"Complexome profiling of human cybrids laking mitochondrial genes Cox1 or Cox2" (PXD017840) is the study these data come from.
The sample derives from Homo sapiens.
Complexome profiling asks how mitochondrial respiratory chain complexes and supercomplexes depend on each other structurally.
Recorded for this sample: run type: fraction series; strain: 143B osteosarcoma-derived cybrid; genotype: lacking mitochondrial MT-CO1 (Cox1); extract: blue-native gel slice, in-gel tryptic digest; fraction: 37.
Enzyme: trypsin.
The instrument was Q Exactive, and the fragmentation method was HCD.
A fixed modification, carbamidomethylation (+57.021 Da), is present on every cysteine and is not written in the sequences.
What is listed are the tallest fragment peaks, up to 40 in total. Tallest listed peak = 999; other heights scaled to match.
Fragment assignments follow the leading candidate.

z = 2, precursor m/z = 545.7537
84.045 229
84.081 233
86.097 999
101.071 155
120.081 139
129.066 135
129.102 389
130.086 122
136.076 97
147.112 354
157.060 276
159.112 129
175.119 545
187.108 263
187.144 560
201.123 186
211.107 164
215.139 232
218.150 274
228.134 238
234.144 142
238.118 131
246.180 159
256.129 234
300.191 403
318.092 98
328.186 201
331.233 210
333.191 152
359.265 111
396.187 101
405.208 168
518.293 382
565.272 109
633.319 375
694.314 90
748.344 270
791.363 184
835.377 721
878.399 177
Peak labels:
- imm L/I, 86.097
- y(7), 835.377
- internal-LT-28, 187.144
- y(1), 175.119
- y(4), 518.293
- y(5), 633.319
- b(1), 157.060
- y(6), 748.344
- internal-VS, 187.108
- a(2), 228.134
- b(2), 256.129
- internal-LT, 215.139
- imm E-18, 84.045
- y(3), 405.208
- imm Q, 101.071
- a(1), 129.066
- b(2)-18, 238.118
- internal-VS-28, 159.112
- internal-SDD, 318.092
Rank 1: (+27.99)-QVSDDLTER 0.85
Monoisotopic mass: 1089.4938 Da
Cleavages seen: 7 of 8
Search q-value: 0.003
Organism: Homo sapiens
Neutral mass: 1089.493 Da